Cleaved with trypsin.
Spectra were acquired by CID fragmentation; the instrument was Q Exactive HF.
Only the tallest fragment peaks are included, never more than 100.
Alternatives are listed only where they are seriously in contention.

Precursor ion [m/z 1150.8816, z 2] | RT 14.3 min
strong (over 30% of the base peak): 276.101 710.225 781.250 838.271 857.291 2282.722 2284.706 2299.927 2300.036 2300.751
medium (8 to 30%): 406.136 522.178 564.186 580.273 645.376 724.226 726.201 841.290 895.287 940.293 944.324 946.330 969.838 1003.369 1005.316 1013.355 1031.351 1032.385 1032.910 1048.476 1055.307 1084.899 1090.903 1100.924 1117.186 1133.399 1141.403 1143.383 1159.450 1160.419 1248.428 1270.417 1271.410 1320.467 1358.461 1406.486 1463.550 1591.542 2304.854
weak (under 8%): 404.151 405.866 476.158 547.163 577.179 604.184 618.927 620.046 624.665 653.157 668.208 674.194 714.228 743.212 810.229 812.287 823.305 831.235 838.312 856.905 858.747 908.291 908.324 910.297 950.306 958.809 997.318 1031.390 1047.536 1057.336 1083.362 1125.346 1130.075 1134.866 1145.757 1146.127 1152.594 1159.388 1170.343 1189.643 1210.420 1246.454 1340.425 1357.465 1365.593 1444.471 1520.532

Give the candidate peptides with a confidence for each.
TGSC(cam)C(cam)GSFSSQSC(cam)GGGC(cam)C(cam)QPC(cam)
Estimated confidence: 99%

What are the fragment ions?
m/z 276.10: y2
m/z 564.19: y4
m/z 724.23: y5
m/z 781.25: y6
m/z 838.27: y7
m/z 895.29: y8
m/z 1055.31: y9
m/z 1270.42: y11
m/z 1357.47: y12
m/z 1444.47: y13
m/z 1591.54: y14
m/z 406.14: b4
m/z 710.23: b7
m/z 857.29: b8
m/z 944.32: b9
m/z 1031.35: b10
m/z 1246.45: b12
m/z 1406.49: b13
m/z 1520.53: b15
m/z 547.16: y4-NH3
m/z 1340.43: y12-NH3
m/z 1013.36: b10-H2O
m/z 1141.40: b11-H2O
m/z 1003.37: a10
m/z 2300.75: precursor
m/z 1271.41: y11 iso1
m/z 1358.46: y12 iso1

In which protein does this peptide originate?
Keratin associated protein 2-20 (Krtap2-20, A0PK51), residues 2 to 22 (not unique: other genes encoding it, 1).